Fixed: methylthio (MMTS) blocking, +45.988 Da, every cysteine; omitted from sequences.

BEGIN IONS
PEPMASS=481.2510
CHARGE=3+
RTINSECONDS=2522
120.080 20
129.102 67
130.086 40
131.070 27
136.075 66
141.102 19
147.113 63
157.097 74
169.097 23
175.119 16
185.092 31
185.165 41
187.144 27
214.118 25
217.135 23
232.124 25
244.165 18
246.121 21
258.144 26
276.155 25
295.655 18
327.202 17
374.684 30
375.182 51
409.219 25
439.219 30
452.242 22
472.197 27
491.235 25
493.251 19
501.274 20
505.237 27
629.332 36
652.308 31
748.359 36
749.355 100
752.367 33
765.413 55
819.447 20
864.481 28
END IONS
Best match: SPAGQHVINVYEK, high, 99%
Mods: none; Error: -3.4 ppm; Backbone bonds with an ion: 8 of 12; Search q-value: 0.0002; Order not shown by the fragments: A3-Q5, I8-V10
Fragment ions: y1 (147.113); y2 (276.155); y3 (439.219); y6 (765.413); y7 (864.481); y8 2+ (501.274); y11 2+ (629.332); y12 3+ (452.242); b2 (185.092); y1-H2O (129.102); y1-NH3 (130.086); y2-H2O (258.144); a2 (157.097); internal-VIN (327.202); internal-PAGQH (491.235); imm. Y (136.075)

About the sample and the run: The sample was taken from Marchantia polymorpha. The digestion used trypsin. Fragmentation by HCD; spectra measured on Orbitrap Exploris 480.